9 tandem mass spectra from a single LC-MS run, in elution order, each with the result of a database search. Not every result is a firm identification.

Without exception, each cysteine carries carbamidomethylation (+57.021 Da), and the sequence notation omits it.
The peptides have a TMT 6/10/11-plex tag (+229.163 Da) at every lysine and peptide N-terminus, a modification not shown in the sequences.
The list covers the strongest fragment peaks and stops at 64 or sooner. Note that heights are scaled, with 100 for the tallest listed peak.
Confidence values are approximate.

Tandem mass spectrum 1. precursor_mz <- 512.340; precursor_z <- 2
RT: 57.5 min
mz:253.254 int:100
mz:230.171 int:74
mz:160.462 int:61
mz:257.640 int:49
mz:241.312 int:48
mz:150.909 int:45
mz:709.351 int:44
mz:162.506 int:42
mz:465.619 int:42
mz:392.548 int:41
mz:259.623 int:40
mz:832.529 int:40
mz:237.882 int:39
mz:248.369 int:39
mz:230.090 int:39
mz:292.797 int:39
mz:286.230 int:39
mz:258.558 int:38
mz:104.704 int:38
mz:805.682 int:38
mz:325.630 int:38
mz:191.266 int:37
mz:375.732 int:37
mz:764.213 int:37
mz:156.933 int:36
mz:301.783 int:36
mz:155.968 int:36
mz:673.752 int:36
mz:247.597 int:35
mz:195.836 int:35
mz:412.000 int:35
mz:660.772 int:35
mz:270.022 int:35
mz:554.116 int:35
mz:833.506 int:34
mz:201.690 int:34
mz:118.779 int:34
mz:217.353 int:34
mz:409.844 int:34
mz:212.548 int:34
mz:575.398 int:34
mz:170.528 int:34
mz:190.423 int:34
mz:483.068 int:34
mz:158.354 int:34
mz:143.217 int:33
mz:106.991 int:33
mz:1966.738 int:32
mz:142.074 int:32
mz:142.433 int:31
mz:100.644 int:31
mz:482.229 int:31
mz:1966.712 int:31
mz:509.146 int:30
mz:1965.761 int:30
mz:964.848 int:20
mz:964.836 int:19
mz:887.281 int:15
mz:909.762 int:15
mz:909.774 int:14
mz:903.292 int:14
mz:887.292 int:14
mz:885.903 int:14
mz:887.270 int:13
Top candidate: unidentified
Measured neutral mass: 1022.665 Da

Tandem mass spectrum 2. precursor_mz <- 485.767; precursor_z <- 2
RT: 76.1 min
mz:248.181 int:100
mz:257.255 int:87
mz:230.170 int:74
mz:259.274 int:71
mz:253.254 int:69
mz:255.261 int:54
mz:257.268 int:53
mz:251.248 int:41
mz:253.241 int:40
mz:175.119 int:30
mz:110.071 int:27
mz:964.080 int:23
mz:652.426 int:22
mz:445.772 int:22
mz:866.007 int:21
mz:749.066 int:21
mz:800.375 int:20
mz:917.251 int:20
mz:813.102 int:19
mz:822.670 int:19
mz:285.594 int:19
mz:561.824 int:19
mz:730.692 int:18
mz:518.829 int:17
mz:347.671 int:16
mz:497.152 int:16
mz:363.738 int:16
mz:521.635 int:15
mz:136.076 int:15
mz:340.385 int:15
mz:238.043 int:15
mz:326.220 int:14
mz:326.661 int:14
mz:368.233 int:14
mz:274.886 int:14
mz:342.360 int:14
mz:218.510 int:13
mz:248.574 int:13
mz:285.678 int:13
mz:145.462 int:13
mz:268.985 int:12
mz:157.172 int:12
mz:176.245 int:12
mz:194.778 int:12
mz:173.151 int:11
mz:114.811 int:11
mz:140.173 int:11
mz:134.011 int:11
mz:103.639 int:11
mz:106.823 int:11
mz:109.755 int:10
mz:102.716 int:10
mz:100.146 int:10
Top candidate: no peptide assigned
Measured neutral mass: 969.519 Da

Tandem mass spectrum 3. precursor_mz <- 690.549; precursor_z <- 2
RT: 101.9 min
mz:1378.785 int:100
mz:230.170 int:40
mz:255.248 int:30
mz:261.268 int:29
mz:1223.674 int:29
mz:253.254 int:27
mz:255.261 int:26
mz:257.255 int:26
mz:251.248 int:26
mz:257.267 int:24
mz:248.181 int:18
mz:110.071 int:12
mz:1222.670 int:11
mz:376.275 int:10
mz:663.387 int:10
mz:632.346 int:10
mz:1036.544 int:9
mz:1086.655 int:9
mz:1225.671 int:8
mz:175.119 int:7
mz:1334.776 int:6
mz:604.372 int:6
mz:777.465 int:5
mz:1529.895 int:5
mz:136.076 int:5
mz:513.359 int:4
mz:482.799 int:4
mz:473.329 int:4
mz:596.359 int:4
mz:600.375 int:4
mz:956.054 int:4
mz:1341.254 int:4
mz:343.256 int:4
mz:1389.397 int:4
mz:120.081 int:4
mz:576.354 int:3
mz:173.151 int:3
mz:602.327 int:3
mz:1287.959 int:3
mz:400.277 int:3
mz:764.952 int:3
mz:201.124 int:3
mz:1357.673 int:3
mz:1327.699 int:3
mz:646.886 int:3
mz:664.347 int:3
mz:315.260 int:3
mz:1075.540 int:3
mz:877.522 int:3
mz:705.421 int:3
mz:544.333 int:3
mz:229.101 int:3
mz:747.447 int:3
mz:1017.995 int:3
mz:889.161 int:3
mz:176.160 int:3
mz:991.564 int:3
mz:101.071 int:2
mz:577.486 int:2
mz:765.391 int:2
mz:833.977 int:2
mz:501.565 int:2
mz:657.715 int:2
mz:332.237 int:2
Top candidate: unidentified
Measured neutral mass: 1379.083 Da

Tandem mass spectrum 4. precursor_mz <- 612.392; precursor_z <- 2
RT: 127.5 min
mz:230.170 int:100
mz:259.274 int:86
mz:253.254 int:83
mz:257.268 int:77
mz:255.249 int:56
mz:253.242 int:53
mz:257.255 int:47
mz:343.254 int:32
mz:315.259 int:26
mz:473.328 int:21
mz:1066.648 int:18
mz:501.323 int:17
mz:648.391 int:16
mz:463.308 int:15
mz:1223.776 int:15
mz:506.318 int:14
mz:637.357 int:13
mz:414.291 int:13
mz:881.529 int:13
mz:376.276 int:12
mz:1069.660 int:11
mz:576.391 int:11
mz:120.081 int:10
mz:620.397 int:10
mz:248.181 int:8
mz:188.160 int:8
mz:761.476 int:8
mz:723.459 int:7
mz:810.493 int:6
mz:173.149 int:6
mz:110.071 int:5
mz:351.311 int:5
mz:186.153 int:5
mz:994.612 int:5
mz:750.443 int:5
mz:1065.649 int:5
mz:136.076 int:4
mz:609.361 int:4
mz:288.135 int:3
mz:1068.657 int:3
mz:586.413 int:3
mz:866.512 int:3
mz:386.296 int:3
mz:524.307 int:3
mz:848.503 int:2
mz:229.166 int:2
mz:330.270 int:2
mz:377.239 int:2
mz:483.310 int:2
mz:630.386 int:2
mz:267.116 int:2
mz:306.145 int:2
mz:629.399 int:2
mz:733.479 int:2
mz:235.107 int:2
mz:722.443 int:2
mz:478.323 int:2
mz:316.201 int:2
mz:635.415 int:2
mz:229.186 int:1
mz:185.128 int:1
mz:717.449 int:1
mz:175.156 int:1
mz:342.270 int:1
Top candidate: LASFISK 0.95
Matched intensity: 38% | Bonds covered: 6 of 6 | Measured neutral mass: 1222.769 Da
Fragment ions:
- 120.081: immonium F
- 230.170: intact tag
- 288.135: ASF-H2O internal
- 306.145: ASF internal
- 315.259: a_1
- 343.254: b_1
- 376.276: y_1
- 386.296: a_2
- 414.291: b_2
- 463.308: y_2
- 473.328: a_3
- 483.310: b_3-H2O
- 501.323: b_3
- 576.391: y_3
- 620.397: a_4
- 630.386: b_4-H2O
- 648.391: b_4
- 723.459: y_4
- 733.479: a_5
- 761.476: b_5
- 810.493: y_5
- 848.503: b_6
- 881.529: y_6
- 1223.776: parent

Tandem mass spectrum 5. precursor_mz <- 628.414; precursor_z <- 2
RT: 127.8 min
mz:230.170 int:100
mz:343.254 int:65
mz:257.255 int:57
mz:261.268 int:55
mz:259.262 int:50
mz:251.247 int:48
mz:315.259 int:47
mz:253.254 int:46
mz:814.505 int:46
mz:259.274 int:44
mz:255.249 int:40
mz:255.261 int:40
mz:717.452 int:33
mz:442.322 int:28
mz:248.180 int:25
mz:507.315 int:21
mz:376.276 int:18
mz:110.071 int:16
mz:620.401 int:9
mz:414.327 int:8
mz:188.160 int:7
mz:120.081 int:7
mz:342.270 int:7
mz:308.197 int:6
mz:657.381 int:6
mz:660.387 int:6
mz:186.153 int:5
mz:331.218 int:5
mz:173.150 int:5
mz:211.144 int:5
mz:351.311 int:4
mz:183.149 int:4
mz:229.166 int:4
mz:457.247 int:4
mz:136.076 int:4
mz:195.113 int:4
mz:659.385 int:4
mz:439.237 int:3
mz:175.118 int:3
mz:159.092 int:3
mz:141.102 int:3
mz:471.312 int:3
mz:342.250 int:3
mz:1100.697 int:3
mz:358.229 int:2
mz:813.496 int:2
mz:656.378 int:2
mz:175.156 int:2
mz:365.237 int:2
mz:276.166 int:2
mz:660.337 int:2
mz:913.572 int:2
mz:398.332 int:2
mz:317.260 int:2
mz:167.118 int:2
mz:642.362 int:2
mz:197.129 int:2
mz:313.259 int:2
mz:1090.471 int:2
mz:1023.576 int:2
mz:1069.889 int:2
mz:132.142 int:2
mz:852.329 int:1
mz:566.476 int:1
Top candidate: IVPPIMK 0.85
Matched intensity: 41% | Bonds covered: 6 of 6 | From protein: Cullin-associated NEDD8-dissociated protein 1 (MGAL_10B048999, A0A8B6GZC3) | Protein positions: 208-214 | Measured neutral mass: 1254.813 Da
Fragment ions:
- 230.170: intact tag
- 308.197: PPI internal
- 315.259: a_1
- 343.254: b_1
- 376.276: y_1
- 414.327: a_2
- 439.237: PPIM internal
- 442.322: b_2
- 507.315: y_2
- 620.401: y_3
- 717.452: y_4
- 814.505: y_5
- 913.572: y_6

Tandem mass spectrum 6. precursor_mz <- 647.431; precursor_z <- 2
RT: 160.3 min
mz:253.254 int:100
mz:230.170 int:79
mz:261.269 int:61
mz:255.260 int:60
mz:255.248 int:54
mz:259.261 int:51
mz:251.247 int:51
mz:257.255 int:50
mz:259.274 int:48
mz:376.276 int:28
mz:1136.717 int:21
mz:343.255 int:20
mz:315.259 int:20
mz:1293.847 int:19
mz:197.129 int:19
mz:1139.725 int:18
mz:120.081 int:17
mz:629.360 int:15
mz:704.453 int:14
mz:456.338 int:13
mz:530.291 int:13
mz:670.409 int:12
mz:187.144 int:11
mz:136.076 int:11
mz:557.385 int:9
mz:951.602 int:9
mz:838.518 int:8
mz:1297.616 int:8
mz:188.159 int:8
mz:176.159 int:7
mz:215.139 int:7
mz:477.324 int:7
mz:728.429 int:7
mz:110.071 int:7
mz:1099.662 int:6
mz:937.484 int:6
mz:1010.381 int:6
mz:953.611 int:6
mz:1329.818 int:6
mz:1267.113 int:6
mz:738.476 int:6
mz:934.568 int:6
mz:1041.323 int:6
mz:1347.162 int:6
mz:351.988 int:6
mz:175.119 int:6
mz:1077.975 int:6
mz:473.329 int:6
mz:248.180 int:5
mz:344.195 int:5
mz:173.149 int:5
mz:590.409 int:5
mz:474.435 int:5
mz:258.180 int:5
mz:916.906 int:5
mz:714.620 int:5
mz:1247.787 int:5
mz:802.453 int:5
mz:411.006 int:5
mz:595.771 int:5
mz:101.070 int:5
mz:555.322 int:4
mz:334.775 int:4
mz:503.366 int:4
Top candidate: ILTFLTK 0.40 or IITFLTK 0.40
These differ only by I and L, which have the same mass.
Measured neutral mass: 1292.847 Da
Fragment ions (first sequence):
- 120.081: immonium F
- 230.170: intact tag
- 315.259: a_1
- 343.255: b_1
- 376.276: y_1
- 456.338: b_2
- 477.324: y_2
- 557.385: b_3
- 590.409: y_3
- 704.453: b_4
- 838.518: y_5
- 934.568: y_6-NH3
- 951.602: y_6
- 1293.847: parent

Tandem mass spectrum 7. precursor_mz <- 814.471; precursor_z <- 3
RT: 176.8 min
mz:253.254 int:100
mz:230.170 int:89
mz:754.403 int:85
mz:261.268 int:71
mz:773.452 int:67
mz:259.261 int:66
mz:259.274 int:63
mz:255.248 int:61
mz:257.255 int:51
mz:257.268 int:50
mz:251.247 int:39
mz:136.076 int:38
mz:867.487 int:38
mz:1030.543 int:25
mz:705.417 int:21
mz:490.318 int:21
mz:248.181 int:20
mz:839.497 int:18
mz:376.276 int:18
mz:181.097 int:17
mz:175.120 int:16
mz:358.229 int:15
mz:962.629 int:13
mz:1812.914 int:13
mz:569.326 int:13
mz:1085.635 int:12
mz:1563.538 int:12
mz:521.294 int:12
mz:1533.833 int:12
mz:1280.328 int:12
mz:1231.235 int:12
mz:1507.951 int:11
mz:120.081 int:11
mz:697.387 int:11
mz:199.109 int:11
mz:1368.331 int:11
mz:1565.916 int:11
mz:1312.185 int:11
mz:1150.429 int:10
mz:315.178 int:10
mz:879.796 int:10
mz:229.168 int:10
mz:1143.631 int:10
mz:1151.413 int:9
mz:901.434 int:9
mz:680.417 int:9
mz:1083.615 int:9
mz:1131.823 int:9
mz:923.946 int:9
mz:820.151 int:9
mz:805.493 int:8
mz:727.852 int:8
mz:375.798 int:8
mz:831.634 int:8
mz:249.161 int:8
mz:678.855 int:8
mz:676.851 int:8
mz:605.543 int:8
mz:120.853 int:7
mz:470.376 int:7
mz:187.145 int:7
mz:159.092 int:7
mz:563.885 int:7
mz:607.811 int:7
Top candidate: AGPGGQGIYITIPTIPWNK 0.98
Matched intensity: 33% | Bonds covered: 10 of 18 | From protein: alpha-L-fucosidase (MGAL_10B090595, A0A8B6FU21) | Protein positions: 316-334 | Measured neutral mass: 2440.391 Da
Fragment ions:
- 136.076: immonium Y
- 159.092: immonium W
- 230.170: intact tag
- 358.229: b_2
- 376.276: y_1
- 490.318: y_2
- 569.326: b_5
- 697.387: b_6
- 754.403: b_7
- 773.452: y_4
- 839.497: a_8
- 867.487: b_8
- 1030.543: b_9
- 1143.631: b_10

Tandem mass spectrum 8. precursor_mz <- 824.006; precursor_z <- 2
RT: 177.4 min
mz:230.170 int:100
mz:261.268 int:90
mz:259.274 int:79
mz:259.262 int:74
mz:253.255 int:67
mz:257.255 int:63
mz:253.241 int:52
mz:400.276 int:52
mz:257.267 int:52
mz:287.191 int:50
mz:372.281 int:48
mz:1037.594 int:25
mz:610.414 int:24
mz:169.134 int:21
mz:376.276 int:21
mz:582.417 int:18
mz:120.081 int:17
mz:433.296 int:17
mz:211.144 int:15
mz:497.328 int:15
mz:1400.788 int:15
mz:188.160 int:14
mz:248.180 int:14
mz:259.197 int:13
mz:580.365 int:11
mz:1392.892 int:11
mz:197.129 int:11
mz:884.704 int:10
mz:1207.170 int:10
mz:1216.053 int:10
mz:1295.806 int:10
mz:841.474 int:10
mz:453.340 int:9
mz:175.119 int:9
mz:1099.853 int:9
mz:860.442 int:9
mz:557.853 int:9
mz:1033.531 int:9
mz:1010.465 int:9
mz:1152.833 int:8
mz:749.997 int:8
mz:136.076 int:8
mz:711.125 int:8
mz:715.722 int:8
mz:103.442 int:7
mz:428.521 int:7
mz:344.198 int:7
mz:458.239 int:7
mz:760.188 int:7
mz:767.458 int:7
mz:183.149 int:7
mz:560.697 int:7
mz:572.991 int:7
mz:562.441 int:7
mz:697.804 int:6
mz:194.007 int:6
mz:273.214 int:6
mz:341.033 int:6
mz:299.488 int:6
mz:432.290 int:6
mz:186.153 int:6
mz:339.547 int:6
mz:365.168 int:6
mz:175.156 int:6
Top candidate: GLPIPVFNFGK 0.95
Matched intensity: 34% | Bonds covered: 8 of 10 | From protein: UDP-glucuronate 4-epimerase (MGAL_10B066999, A0A8B6H0R5) | Protein positions: 316-326 | Measured neutral mass: 1645.997 Da
Fragment ions:
- 120.081: immonium F
- 230.170: intact tag
- 259.197: a_1
- 287.191: b_1
- 344.198: PVF internal
- 372.281: a_2
- 376.276: y_1
- 400.276: b_2
- 433.296: y_2
- 458.239: PVFN internal
- 497.328: b_3
- 580.365: y_3
- 582.417: a_4
- 610.414: b_4
- 841.474: y_5
- 1037.594: y_7

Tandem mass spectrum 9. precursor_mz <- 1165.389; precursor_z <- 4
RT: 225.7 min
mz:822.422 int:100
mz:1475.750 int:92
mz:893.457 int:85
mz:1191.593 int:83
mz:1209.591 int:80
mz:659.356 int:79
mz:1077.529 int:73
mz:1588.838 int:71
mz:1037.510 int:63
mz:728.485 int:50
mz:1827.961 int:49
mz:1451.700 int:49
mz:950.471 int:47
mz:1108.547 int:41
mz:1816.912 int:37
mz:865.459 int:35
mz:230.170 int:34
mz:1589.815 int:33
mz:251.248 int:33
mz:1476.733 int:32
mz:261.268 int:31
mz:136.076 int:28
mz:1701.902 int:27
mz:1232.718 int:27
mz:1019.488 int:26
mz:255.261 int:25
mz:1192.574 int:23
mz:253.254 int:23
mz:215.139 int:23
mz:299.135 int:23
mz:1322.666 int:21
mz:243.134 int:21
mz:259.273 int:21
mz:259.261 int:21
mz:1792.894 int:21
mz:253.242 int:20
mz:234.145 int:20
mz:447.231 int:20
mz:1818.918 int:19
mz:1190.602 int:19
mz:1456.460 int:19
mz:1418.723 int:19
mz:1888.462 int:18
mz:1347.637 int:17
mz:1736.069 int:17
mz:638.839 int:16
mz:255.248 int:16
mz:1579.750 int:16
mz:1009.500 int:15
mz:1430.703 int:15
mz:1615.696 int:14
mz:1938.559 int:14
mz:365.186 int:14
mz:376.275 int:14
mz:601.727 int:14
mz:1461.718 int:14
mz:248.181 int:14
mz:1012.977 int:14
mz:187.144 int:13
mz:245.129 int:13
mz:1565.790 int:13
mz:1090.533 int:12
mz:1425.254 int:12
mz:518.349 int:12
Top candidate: not identified
Measured neutral mass: 4657.527 Da

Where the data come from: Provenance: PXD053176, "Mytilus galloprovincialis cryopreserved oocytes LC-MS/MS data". The sample comes from Mytilus galloprovincialis. The study tests how two cryoprotectants, dimethyl sulfoxide and ethylene glycol, affect Mediterranean mussel oocytes, either alone with flash freezing or followed by monitored slow freezing, against seawater controls. Oocytes from four females were split into five treatments. The 20 samples were TMT-labelled and pooled, so each run holds a mix of conditions. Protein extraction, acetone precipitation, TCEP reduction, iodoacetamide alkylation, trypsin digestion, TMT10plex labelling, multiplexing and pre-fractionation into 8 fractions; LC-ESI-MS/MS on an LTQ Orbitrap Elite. Proteolysis was carried out with trypsin. Acquisition instrument: LTQ Orbitrap Elite.